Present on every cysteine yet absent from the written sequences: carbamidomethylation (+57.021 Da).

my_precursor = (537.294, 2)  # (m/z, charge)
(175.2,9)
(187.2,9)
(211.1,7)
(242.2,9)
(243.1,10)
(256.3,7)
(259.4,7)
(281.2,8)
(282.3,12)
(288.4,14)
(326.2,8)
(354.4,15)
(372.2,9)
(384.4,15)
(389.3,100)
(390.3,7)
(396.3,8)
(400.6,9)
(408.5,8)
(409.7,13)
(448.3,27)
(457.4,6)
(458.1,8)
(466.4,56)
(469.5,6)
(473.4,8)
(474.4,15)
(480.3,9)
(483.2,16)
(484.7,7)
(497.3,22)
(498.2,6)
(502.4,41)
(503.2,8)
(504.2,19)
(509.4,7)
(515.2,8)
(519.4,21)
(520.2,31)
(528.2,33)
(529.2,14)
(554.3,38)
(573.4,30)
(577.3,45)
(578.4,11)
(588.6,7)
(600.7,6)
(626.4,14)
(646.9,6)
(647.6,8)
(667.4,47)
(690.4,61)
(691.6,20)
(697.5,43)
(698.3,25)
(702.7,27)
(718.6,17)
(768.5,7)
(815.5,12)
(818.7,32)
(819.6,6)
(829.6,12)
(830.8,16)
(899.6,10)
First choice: AALQLECLR - 99%
Modifications: only the fixed ones | Backbone bonds with an ion: 7 of 8 | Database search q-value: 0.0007 | Protein's organism: Myxococcus xanthus | Stretches of unproven order: none
Fragment annotation:
| m/z | ion |
|---|---|
| 175.2 | y(1) |
| 288.4 | y(2) |
| 448.3 | y(3) |
| 577.3 | y(4) |
| 690.4 | y(5) |
| 818.7 | y(6) |
| 466.4 | y(7)++ |
| 256.3 | b(3) |
| 384.4 | b(4) |
| 497.3 | b(5) |
| 626.4 | b(6) |
| 899.6 | b(8) |
| 457.4 | y(7)-H2O++ |
| 480.3 | b(5)-NH3 |
| 768.5 | b(7)-H2O |
| 528.2 | p-H2O++ |
| 498.2 | b(5) isotope |
| 578.4 | y(4) isotope |
| 691.6 | y(5) isotope |
| 819.6 | y(6) isotope |

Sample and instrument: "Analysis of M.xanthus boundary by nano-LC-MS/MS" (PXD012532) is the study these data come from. Organism of origin: Myxococcus xanthus DK 1622. The protease here was trypsin. Spectra were recorded on LTQ Orbitrap Velos using CID fragmentation. Fragment m/z values are accurate only to about 0.5.